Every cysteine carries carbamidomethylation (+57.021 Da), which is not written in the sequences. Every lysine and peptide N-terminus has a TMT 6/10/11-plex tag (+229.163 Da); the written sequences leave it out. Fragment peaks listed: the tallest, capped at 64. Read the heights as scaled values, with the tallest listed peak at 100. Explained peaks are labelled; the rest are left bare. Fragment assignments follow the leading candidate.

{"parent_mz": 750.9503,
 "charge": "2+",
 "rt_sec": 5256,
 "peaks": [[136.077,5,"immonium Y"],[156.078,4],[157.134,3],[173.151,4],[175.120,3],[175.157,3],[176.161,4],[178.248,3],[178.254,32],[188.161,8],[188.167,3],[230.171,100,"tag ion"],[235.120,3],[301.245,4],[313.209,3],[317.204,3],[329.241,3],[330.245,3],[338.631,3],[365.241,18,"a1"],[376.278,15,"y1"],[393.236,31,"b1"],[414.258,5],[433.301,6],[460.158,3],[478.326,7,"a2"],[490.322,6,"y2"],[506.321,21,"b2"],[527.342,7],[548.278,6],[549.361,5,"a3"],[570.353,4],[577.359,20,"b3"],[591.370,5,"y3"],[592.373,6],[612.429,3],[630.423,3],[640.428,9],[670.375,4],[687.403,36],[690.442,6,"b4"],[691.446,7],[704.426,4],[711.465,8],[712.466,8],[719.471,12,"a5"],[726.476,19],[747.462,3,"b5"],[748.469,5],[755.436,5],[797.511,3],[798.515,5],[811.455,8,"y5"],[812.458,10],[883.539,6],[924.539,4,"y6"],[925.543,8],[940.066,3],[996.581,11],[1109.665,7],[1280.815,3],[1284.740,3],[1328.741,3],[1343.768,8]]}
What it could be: {"YIALGYTNK": "99%"}
Monoisotopic mass: 1499.8754 Da; Precursor error: +7.1 ppm; Explained intensity: 47%; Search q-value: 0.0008; Precursor neutral mass: 1499.886 Da

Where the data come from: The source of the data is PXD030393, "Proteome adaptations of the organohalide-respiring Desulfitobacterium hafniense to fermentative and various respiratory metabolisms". This one is from Desulfitobacterium hafniense DCB-2. Experimental condition: strain: DCB-2; material: cells; extract: OFF-Gel peptide fraction; fraction: 12. Enzyme used for proteolysis: trypsin. Acquisition: HCD on Orbitrap Fusion Lumos.